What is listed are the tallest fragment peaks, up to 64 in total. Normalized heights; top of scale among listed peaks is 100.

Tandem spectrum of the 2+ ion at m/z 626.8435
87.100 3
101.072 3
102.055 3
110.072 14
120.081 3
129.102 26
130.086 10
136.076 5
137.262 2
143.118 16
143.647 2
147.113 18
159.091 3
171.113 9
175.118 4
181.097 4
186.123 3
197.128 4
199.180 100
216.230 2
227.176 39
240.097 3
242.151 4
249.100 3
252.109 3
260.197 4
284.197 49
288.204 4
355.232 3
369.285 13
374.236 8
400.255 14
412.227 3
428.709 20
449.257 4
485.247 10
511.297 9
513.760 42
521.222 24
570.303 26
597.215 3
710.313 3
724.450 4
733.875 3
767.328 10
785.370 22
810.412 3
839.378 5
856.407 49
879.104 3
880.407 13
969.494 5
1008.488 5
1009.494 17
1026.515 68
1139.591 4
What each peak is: immonium H 110.072, y1-H2O 129.102, y1-NH3 130.086, int. LG-CO 143.118, y1 147.113, int. LG 171.113, a2 199.180, b2 227.176, int. GLA 242.151, int. NH 252.109, y2 260.197, b3 284.197, int. LGLA 355.232, y3 374.236, y7++ 428.709, y8++ 485.247, y4 511.297, y9++ 513.760, y10++ 570.303, y6 785.370, y7-NH3 839.378, y7 856.407, y8 969.494, y9-NH3 1009.494, y9 1026.515, y10 1139.591
Match: LLGLAC[Carbamidomethyl]NHNLK - 0.99
Modifications: carbamidomethylation on C6; Calculated mass: 1251.6758 Da; Error: -2.7 ppm; Intensity explained: 79%; Protein's organism: Homo sapiens; Neutral mass: 1251.672 Da; Order not shown by the fragments: C6-N7

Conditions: Source organism: Homo sapiens. Conditions of this sample: run type: fraction series; strain: Hep3B; material: cells; health: hepatocellular carcinoma; method: Q Exactive, data-dependent LC-MS/MS; fraction: fraction 16. Method used for fragmentation: HCD.